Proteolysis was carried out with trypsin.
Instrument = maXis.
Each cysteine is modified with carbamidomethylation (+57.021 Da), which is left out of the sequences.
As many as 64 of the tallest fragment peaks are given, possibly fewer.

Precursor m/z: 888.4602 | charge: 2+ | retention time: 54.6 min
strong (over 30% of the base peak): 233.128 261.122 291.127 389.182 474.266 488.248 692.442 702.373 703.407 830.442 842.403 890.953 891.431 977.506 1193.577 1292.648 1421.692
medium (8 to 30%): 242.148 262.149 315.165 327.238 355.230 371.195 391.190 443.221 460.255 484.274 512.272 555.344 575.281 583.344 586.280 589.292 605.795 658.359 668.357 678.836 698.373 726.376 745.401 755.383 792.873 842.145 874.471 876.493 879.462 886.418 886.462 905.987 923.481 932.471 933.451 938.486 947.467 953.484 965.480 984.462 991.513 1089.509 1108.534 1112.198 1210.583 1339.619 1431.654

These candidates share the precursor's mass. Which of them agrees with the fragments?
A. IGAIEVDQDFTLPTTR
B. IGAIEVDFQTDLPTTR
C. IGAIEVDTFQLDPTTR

The answer is C. Matched ions (b and y): 9 for A, 10 for B and 13 for C.

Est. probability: 99%
Annotated peaks:
1193.577: y_10
474.266: y_4
1292.648: y_11
977.506: y_8
1421.692: y_12
830.442: y_7
702.373: y_6
583.344: b_6
327.238: a_4
879.462: p-H2O^2
484.274: b_5
242.148: b_3
698.373: b_7
371.195: internal GAIE
589.292: y_5
355.230: b_4